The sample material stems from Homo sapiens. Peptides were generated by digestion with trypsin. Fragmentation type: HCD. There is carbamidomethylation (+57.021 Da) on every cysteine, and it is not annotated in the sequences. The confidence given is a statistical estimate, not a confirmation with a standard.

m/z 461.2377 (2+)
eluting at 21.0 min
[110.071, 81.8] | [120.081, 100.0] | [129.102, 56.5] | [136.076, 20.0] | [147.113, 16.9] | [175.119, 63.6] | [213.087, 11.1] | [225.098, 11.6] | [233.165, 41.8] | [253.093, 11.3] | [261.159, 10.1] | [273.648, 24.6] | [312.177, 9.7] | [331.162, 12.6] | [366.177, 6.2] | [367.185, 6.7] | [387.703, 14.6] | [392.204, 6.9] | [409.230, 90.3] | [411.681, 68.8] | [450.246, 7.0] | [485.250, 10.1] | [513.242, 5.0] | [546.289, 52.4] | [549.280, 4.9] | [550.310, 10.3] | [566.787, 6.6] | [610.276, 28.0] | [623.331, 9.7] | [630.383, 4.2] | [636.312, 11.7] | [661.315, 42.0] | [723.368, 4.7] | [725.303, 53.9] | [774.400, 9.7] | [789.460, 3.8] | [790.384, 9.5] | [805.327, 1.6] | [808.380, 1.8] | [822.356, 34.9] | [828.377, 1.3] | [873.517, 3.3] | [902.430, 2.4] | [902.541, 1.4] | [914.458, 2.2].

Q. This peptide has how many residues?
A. Residue count: 7.

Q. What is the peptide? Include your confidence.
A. FLDHPHR
Estimated probability: 0.99
Alternative assignments: n/a

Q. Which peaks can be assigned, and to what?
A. Imm-H (110.071), Imm-F (120.081), y1+ (175.119), internal-DH-CO (225.098), a2+ (233.165), internal-DH (253.093), b2+ (261.159), y4++ (273.648), y2+ (312.177), y5++ (331.162), internal-LDH (366.177), y6++ (387.703), y3-NH3+ (392.204), y3+ (409.230), a4+ (485.250), b4+ (513.242), y4+ (546.289), y5+ (661.315), y6+ (774.400)

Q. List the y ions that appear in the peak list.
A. y1, y2, y3, y4, y5 and y6.

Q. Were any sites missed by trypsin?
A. Count: 0.